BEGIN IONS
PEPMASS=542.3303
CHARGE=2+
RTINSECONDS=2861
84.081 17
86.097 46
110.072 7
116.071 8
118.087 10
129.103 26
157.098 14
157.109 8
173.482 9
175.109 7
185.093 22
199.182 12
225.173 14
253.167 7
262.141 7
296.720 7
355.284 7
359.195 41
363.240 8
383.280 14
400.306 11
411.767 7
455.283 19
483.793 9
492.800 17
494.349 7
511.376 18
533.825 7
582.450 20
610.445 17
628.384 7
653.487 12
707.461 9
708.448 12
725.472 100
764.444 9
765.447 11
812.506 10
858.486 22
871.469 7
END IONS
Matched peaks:
84.081,Imm-K-NH3
86.097,Imm-L/I
118.087,y1
157.098,y2-H2O
175.109,y2
185.093,PS internal
253.167,b2-NH3
262.141,y3
296.720,b5-H2O++
355.284,a3
359.195,y4
363.240,b6++
383.280,b3
411.767,b7++
455.283,b8++
483.793,b9++
494.349,b4-NH3
511.376,b4
533.825,precursor-NH3++
582.450,a5
610.445,b5
707.461,b6-H2O
708.448,b6-NH3
725.472,b6
Sequence: RLLKVDPSGV, secure
Elemental formula: C48H86N14O14; Calculated monoisotopic mass: 1082.6448 Da; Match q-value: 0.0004; Protein's organism: Homo sapiens; Neutral mass: 1082.646 Da; Order taken from the database: R1-L3

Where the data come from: Sample species: Homo sapiens. Sample conditions: run type: fraction series; strain: SK-N-MC expressing HLA-A*02:01; material: cells; health: Ewing sarcoma; treatment: interferon gamma; dose: 100 IU/mL; time: 24 h; extract: HLA class I peptides (bb7.2 immunoprecipitation); fraction: 7. These peptides were analyzed without prior protease digestion. Fragmentation: HCD; instrument: Orbitrap Fusion.